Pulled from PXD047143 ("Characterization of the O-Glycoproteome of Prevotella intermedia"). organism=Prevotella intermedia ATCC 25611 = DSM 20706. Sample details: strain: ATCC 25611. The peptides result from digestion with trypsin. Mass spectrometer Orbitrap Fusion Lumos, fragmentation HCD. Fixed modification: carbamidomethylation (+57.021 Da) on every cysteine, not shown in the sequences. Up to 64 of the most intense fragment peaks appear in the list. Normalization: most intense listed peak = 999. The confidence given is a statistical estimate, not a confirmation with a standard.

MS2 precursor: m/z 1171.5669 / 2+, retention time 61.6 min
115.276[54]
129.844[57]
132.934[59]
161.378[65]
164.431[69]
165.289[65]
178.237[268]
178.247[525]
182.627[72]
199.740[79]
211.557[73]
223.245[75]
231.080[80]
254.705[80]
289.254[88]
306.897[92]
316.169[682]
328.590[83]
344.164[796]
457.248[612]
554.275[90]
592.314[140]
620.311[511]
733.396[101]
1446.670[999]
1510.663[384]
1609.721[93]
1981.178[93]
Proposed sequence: (+42.01)-MGILYLVPTPVGNM(+15.99)EDMTFR
Posterior probability: 85%
Next best: (+42.01)-MGILYLVPTPVGNMEDM(+15.99)TFR (confidence 5%)
Localization is not certain.
Modifications: acetylation on the N-terminus and oxidation on M14 | Calculated mass: 2341.1156 Da | Mass error: +1.5 ppm | Intensity explained: 69% | Backbone bonds with an ion: 7 of 19 | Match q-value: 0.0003 | Protein match: Ribosomal RNA small subunit methyltransferase I (rsmI, A0AAD1BHR2) | Organism: Prevotella intermedia | Measured neutral mass: 2341.119 Da | Order not fixed by the main ion series: M1-G2, P8-D16, M17-R20
Annotation (best match):
b2 231.080
a3 316.169
b3 344.164
b4 457.248
y4 554.275
a5 592.314
b5 620.311
b6 733.396
y13-CH4SO 1446.670
y13 1510.663